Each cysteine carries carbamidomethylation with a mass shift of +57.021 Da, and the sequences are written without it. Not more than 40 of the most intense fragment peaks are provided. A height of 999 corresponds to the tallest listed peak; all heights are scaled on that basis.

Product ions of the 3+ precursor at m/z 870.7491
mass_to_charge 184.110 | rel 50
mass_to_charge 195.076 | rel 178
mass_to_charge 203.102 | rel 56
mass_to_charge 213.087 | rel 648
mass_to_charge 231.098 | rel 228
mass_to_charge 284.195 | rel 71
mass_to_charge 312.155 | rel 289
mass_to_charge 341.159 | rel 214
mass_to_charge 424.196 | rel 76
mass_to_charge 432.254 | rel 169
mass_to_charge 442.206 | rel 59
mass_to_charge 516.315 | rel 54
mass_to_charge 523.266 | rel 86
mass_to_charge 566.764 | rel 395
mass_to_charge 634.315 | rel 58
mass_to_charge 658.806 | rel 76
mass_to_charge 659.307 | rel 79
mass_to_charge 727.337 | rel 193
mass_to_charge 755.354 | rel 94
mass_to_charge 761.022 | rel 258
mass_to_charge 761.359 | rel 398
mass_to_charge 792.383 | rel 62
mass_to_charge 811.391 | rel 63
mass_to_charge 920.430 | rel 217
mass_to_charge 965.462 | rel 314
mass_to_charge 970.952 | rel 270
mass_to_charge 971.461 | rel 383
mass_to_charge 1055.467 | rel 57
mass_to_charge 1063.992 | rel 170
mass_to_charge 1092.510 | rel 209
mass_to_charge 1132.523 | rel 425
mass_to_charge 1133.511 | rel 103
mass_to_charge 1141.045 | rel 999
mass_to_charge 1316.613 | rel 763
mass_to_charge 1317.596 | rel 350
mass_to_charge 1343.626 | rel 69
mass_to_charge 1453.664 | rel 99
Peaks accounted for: 203.102: a2 | 213.087: b2-H2O | 231.098: b2 | 312.155: b3-H2O | 341.159: int PGW | 432.254: y4 | 442.206: int PGWT | 566.764: y12^2 | 634.315: y6 | 658.806: y14^2 | 659.307: y14^2 iso1 | 727.337: y15^2 | 761.022: y22^3 | 761.359: y22^3 iso1 | 792.383: y8 | 920.430: y18^2 | 970.952: y19^2 | 971.461: y19^2 iso1 | 1063.992: y20^2 | 1092.510: y21^2 | 1132.523: y12 | 1141.045: y22^2 | 1316.613: y14 | 1453.664: y15
Top hit: ETVPGWTVWTHPSPGGESASDVSAR, firm
Molecular formula: C114H168N32O39
Error: +4.1 ppm
Explained intensity: 81%
Bond coverage: 12 of 24
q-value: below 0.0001
Protein: Phosphoglycerate mutase (RAM_40945, A0A9R0P5P9)
Location: 98-122
Observed mass: 2609.225 Da
Residues whose order the peaks leave open: E1-T2, V8-T10, P12-S13, P14-E17, S18-A19, S20-D21, V22-R25

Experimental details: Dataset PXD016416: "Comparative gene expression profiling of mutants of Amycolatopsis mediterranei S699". Sample from Amycolatopsis mediterranei S699. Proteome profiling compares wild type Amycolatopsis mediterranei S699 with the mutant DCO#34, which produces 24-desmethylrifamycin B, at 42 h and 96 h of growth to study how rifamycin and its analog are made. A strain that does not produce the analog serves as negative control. Conditions of this sample: material: cells. The proteins had been digested by trypsin. MS instrument: Q Exactive.